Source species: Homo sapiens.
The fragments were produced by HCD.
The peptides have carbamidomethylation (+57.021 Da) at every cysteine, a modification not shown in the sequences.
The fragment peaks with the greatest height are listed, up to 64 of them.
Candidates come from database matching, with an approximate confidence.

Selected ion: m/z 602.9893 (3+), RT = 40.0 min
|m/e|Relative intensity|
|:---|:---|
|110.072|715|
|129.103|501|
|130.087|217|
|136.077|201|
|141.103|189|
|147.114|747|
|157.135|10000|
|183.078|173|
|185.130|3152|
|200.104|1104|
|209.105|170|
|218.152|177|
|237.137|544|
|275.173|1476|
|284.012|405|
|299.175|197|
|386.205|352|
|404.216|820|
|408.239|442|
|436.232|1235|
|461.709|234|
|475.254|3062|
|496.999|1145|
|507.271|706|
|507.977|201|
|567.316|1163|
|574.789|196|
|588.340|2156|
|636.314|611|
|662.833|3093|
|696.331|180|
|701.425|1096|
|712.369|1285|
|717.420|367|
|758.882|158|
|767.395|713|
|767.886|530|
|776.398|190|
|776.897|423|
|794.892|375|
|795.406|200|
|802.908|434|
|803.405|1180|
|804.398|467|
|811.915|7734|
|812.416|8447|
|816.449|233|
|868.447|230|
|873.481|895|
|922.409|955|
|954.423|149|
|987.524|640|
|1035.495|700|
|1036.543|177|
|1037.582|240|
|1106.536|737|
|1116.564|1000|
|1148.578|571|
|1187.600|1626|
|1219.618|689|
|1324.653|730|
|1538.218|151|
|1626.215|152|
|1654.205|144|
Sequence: [Carbamyl]-IARVHAENGELVAEGAK 90%; else [Carbamyl]-IARVHAENGEVLAEGAK 5%
These differ by one swap of neighbours.
Modified residues: carbamylation on the N-terminus; Formula: C76H127N25O26; Monoisotopic mass: 1805.9384 Da; Precursor mass error: +4.2 ppm; Protein: Dihydropyrimidinase-related protein 5 (DPYSL5, Q9BPU6); Protein positions: 187-203; Residues whose order the peaks leave open: I1-R3, E10-V12
Explained peaks for the leading candidate: 110.072: Imm-H, 129.103: a1, 130.087: y1-17, 147.114: y1, 218.152: y2, 275.173: y3, 386.205: y4-18, 404.216: y4, 475.254: y5, 662.833: y13^2, 712.369: y14^2, 795.406: b15^2, 816.449: y8, 873.481: y9, 987.524: y10, 1116.564: y11, 1187.600: y12, 1324.653: y13